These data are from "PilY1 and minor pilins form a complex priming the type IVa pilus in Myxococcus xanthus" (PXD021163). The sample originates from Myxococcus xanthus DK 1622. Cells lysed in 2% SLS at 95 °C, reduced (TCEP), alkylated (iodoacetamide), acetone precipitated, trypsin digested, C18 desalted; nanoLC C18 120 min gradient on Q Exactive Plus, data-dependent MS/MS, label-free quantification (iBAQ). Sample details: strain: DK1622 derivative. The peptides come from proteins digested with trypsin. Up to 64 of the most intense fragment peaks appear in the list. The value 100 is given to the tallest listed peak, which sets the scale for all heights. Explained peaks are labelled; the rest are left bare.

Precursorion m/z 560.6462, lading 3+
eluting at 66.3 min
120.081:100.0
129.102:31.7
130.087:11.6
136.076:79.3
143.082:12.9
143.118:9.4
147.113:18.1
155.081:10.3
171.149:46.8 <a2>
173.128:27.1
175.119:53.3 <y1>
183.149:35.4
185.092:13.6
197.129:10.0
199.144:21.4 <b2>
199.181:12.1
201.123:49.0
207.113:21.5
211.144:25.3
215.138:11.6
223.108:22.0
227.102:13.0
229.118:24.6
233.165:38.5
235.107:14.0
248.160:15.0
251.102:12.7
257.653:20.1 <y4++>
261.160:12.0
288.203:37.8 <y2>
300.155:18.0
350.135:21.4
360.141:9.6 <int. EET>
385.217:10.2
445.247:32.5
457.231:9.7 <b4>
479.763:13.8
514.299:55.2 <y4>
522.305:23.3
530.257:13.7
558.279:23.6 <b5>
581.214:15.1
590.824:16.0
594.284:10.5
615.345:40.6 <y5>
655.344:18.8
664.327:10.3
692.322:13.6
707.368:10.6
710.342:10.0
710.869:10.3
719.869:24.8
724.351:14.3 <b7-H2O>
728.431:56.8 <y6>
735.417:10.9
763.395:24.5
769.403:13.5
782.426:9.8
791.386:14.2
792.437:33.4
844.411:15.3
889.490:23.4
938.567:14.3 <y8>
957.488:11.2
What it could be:
#1 VVEETPSPILTPELR (0.99)
Mass error: +1.6 ppm
Bond coverage: 9 of 14
Taxon: Myxococcus xanthus